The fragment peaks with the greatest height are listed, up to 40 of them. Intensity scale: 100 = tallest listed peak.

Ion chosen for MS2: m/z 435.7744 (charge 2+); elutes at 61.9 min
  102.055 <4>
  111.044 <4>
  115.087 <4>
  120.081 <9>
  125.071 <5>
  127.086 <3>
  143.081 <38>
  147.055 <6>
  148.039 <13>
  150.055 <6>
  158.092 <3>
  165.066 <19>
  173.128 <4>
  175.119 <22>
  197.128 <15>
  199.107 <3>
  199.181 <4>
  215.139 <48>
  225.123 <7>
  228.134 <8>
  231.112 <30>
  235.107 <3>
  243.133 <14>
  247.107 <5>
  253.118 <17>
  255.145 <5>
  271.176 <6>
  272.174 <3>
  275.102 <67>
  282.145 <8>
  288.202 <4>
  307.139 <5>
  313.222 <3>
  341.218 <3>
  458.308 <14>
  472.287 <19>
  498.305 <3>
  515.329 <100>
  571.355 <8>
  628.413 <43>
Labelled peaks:
y1 175.119
y2 288.202
y4 458.308
y5 515.329
y6 628.413
b2 243.133
y1-NH3 158.092
y2-NH3 271.176
y5-NH3 498.305
b2-H2O 225.123
a1 102.055
a2 215.139
IGG internal 228.134
LIGG internal 341.218
Best hit: ELIGGLLR
Confidence: firm
Not ruled out: n/a
Modified residues: none | Error: +0.9 ppm | Intensity explained: 48% | Cleavages seen: 5 of 7 | Protein's organism: Drosophila melanogaster | Neutral mass: 869.534 Da | Stretches of unproven order: E1-L2, G5-L6

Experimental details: Sample: Drosophila melanogaster. The protein sample was treated with trypsin for digestion. The instrument was Q Exactive, and the fragmentation method was HCD.